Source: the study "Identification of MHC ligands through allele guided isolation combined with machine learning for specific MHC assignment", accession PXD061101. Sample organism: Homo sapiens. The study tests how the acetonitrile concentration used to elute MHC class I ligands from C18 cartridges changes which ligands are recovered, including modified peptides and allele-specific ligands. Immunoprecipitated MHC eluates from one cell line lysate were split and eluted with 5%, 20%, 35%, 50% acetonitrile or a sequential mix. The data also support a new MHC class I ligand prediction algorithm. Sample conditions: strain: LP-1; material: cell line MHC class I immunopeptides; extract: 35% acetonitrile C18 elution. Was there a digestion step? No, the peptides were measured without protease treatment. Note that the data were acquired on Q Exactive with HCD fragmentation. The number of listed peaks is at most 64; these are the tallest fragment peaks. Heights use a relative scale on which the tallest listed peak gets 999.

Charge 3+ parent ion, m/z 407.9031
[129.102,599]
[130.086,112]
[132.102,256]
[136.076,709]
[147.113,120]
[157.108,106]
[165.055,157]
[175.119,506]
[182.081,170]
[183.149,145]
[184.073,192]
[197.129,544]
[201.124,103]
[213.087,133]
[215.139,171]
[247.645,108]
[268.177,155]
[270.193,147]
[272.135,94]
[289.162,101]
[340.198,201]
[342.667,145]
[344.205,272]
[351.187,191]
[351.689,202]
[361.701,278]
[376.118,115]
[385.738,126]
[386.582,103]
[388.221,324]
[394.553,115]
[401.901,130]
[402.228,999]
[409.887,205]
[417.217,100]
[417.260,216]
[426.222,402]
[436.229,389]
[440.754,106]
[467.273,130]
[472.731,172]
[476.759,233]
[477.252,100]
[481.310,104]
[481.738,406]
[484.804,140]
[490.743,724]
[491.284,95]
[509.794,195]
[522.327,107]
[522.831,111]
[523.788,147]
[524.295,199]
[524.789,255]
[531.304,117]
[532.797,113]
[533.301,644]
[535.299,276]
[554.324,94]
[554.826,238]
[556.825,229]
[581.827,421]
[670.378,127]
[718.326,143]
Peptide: RIFNRVFNR
How sure: 99%
Calculated monoisotopic mass: 1220.6891 Da | Precursor error: -1.3 ppm | Bond coverage: 8 of 8 | Source protein: Tubulin polyglutamylase TTLL7 (TTLL7, Q6ZT98) | Measured neutral mass: 1220.687 Da | Order taken from the database: none
Annotation: parent-NH3^3 (402.228); y8^2 (533.301); y1 (175.119); y3 (436.229); y4 (535.299); b5^2 (344.205); y8-NH3^2 (524.789); y7^2 (476.759); b3 (417.260); b8^2 (524.295); b2 (270.193); b7^2 (467.273); parent-H2O^3 (401.901); b5-NH3 (670.378); b4 (531.304); y1-H2O (157.108); y2 (289.162); y2-NH3 (272.135)